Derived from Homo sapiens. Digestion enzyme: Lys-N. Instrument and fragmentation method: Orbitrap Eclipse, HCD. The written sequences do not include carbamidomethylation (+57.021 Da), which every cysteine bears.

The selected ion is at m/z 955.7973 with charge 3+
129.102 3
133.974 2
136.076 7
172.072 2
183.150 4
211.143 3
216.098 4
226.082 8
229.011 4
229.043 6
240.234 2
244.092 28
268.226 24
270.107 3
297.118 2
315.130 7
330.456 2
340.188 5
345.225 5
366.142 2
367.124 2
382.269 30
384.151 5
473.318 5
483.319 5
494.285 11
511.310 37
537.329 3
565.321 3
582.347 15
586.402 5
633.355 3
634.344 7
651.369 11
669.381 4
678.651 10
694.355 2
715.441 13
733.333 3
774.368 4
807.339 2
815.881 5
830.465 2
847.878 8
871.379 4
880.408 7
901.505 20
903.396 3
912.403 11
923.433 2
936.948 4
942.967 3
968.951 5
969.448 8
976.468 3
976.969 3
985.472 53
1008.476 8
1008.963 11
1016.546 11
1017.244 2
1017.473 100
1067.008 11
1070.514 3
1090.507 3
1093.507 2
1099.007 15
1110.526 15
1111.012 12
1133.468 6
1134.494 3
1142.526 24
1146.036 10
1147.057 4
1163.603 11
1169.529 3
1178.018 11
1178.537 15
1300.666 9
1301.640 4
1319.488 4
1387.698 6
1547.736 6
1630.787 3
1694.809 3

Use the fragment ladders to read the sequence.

Precursor at m/z 955.7973 and 3+, hence neutral mass 2864.370 Da.

y series (read from the C-terminus; start 19.018, water plus a proton):
y? 345.225: +326.207 = an open gap
y? 473.318: +128.093 = K
y? 586.402: +113.084 = L/I
y? 715.441: +129.039 = E
y? 830.465: +115.024 = D
y? 901.505: +71.040 = A
y? 1016.546: +115.041 = D
y? 1163.603: +147.057 = F
y? 1300.666: +137.063 = H
y? 1387.698: +87.032 = S
y? 1547.736: +160.038 = C(+57.02)
Beyond the last y ion, up to the whole peptide (MH+): 1317.64 = an open gap

We read the b series from the N-terminus, starting from a proton (1.007):
b1 268.226: +267.219 = G with the terminal +210.20
b2 382.269: +114.043 = N
b3 511.310: +129.041 = E
b4 582.347: +71.037 = A
b5 669.381: +87.034 = S

b 669.381 plus y 1547.736 differs from the neutral mass plus two protons by 649.27 = an open gap

These singly charged ions give only part of the sequence: (myr)-GNEAS[649.27 Da]CSHFDADELK[326.207 Da]. L = Leu or Ile.

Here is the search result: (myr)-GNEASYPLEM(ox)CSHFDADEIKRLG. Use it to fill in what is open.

YPLEM(ox) accounts for the 649.27 gap (calc. 649.278).
RLG accounts for the 326.207 gap (calc. 326.207).
The whole peptide comes to 2864.372 Da, against 2864.370 measured.

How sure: very likely
Matched peaks: {"136.08": "imm Y", "183.15": "PL-CO internal", "211.14": "PL internal", "216.10": "NE-CO internal", "226.08": "NE-H2O internal", "240.23": "a1", "244.09": "NE internal", "268.23": "b1", "297.12": "NEA-H2O internal", "315.13": "NEA internal", "340.19": "PLE internal", "345.23": "y3", "382.27": "b2", "473.32": "y4", "483.32": "a3", "494.29": "b3-NH3", "511.31": "b3", "565.32": "b4-NH3", "582.35": "b4", "586.40": "y5", "651.37": "b5-H2O", "669.38": "b5", "694.36": "y12^2", "715.44": "y6", "774.37": "y13^2", "815.88": "y14-CH4SO^2", "830.47": "y7", "847.88": "y14^2", "880.41": "y15-CH4SO^2", "901.51": "y8", "903.40": "y15-H2O^2", "912.40": "y15^2", "936.95": "y16-CH4SO^2", "968.95": "y16^2", "969.45": "y16^2 iso1", "985.47": "y17-CH4SO^2", "1008.48": "y17-H2O^2", "1008.96": "y17-NH3^2", "1016.55": "y9", "1017.47": "y17^2", "1067.01": "y18-CH4SO^2", "1090.51": "y18-NH3^2", "1099.01": "y18^2", "1110.53": "y19-CH4SO^2", "1142.53": "y19^2", "1146.04": "y20-CH4SO^2", "1163.60": "y10", "1169.53": "y20-NH3^2", "1178.02": "y20^2", "1300.67": "y11", "1301.64": "b10-NH3", "1387.70": "y12", "1547.74": "y13"}